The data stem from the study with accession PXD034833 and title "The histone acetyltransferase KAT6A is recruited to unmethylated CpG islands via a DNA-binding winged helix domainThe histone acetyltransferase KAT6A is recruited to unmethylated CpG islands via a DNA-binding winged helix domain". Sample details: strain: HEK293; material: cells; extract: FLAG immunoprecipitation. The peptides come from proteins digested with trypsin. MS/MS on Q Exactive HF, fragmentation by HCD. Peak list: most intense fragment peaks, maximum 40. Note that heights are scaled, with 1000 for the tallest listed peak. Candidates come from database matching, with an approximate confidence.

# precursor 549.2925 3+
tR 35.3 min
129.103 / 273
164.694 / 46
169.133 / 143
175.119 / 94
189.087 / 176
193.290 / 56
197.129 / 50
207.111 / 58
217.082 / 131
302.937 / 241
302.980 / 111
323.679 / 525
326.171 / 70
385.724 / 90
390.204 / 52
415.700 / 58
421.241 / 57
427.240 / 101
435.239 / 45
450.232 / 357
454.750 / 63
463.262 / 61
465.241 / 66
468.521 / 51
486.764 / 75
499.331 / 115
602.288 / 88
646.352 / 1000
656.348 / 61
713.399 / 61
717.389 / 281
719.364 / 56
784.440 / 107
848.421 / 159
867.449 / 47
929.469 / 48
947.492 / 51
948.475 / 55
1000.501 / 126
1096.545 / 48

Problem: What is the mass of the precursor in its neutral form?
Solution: 1644.856 Da, found by subtracting 1.00728 from the m/z and multiplying the difference by 3.

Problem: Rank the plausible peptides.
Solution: SEKKPEVMAPVSSTR, very strong

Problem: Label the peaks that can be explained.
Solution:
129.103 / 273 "none"
164.694 / 46 "none"
169.133 / 143 "int. PV-CO"
175.119 / 94 "y1+"
189.087 / 176 "a2+"
193.290 / 56 "none"
197.129 / 50 "int. PV"
207.111 / 58 "none"
217.082 / 131 "b2+"
302.937 / 241 "none"
302.980 / 111 "none"
323.679 / 525 "y6++"
326.171 / 70 "int. PEV"
385.724 / 90 "none"
390.204 / 52 "none"
415.700 / 58 "none"
421.241 / 57 "none"
427.240 / 101 "none"
435.239 / 45 "none"
450.232 / 357 "y4+"
454.750 / 63 "none"
463.262 / 61 "none"
465.241 / 66 "b8++"
468.521 / 51 "none"
486.764 / 75 "none"
499.331 / 115 "none"
602.288 / 88 "none"
646.352 / 1000 "y6+"
656.348 / 61 "none"
713.399 / 61 "none"
717.389 / 281 "y7+"
719.364 / 56 "none"
784.440 / 107 "none"
848.421 / 159 "y8+"
867.449 / 47 "none"
929.469 / 48 "b8+"
947.492 / 51 "y9+"
948.475 / 55 "none"
1000.501 / 126 "b9+"
1096.545 / 48 "none"

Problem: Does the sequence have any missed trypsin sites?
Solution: Yes, 1; the enzyme did not cut after K3.